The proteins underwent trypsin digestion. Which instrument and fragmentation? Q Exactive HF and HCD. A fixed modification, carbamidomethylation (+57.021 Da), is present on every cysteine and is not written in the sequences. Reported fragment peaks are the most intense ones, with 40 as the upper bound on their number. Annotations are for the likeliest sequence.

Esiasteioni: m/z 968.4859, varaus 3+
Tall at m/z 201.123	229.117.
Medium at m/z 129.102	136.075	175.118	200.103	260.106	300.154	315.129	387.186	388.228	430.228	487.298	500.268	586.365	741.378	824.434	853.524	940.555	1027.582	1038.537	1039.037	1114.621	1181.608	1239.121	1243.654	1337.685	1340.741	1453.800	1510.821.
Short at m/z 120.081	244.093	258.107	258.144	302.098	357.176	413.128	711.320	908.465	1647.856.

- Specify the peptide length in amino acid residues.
  The peptide has 28 residues.

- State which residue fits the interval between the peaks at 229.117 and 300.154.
  The gap equals 71.037 and corresponds to alanine (A), which has a residue mass of 71.037.

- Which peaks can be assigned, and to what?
  175.118	y1
388.228	y4
487.298	y5
586.365	y6
853.524	y9
940.555	y10
1027.582	y11
1114.621	y12
1243.654	y13
1453.800	y15
1510.821	y16
1647.856	y17
824.434	y17^2+
1038.537	y20^2+
229.117	b2
300.154	b3
201.123	a2
200.103	int. AQ
244.093	int. QD
302.098	int. DDA
315.129	int. AQD
1039.037	y20^2+ isotope

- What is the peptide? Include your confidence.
  DLAQDDAVWLEHGPLESSSPAVVVAAAR
Estimated probability: 0.99

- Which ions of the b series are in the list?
  b2 and b3.

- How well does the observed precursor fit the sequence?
  Calculated m/z 968.4893 implies an error of -3.5 ppm.

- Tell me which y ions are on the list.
  y1, y4, y5, y6, y9, y10, y11, y12, y13, y15, y16, y17 and y20.

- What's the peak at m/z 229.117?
  m/z 229.117 is identified as b2, representing the first 2 residues (DL), charge 1+.